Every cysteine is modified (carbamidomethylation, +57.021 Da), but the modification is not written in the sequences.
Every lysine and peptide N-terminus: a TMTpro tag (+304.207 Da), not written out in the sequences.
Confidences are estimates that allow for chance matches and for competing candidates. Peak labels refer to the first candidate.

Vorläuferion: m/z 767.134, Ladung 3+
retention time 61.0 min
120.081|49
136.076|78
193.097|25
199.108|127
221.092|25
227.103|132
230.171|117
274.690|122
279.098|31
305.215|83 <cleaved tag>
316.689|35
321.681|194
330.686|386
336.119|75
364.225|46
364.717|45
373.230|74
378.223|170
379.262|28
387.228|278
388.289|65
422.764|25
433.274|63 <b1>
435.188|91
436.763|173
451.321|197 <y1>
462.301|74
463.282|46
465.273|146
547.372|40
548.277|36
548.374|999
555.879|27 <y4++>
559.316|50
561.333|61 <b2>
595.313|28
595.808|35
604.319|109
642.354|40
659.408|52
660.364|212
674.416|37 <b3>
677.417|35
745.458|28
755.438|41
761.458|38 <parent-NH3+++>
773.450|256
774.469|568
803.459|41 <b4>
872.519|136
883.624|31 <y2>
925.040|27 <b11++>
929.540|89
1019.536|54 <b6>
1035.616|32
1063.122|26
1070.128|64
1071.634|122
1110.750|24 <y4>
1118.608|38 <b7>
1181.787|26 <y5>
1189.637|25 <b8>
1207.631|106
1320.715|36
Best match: QQIESEVANLKK (confidence 90%)
Matched intensity: 12%
Bonds covered: 9 of 11
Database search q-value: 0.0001
Measured neutral mass: 2298.380 Da

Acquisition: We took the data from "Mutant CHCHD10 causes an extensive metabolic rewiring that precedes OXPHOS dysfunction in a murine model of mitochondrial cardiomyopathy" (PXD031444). Sampled organism(s): Mus musculus. Recorded for this sample: material: heart. Proteins were subjected to digestion with trypsin. Peptides were fragmented with HCD and the spectra were recorded on Orbitrap Fusion Lumos.